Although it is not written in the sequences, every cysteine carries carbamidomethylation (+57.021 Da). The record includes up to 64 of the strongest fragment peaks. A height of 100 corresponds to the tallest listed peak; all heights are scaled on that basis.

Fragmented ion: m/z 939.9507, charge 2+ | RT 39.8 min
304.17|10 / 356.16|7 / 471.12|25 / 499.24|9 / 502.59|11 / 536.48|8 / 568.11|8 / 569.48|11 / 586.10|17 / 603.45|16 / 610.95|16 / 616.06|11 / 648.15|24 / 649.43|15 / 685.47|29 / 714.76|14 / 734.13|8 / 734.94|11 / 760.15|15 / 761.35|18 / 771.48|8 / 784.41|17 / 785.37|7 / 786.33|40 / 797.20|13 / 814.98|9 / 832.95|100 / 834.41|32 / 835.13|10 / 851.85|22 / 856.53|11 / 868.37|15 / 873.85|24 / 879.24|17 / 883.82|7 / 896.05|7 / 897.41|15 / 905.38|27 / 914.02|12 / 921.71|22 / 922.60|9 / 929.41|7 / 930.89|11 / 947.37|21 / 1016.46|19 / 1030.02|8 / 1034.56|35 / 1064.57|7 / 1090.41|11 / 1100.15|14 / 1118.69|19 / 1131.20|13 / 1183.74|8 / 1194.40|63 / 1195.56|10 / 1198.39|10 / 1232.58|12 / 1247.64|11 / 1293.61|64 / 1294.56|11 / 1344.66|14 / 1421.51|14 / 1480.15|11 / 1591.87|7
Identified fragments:
mz,ion
304.17,y2
648.15,y5
761.35,y6
947.37,y8
1034.56,y9
1194.40,y10
1293.61,y11
1421.51,y12
832.95,y14^2
586.10,b5
685.47,b6
1344.66,b12
929.41,y8-H2O
1016.46,y9-H2O
568.11,b5-H2O
930.89,p-H2O^2
1195.56,y10 13C
1294.56,y11 13C
Interpretation: VDDKQVCSGEIICAER (prob. 0.99)
Modified residues: only the fixed ones
Elemental formula: C75H127N23O29S2
Calculated monoisotopic mass: 1877.8611 Da
Intensity explained: 43%
Bonds covered: 10 of 15
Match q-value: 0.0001
Observed mass: 1877.887 Da

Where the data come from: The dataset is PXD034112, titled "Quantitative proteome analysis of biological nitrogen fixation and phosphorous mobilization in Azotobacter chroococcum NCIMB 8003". Recorded for this sample: organism: Azotobacter chroococcum; strain: NCIMB 8003; material: cells. The protein sample was treated with trypsin for digestion. The fragmentation method was CID, and the measurements were made on Orbitrap Fusion. The fragment scans are low resolution (about ±0.5 m/z).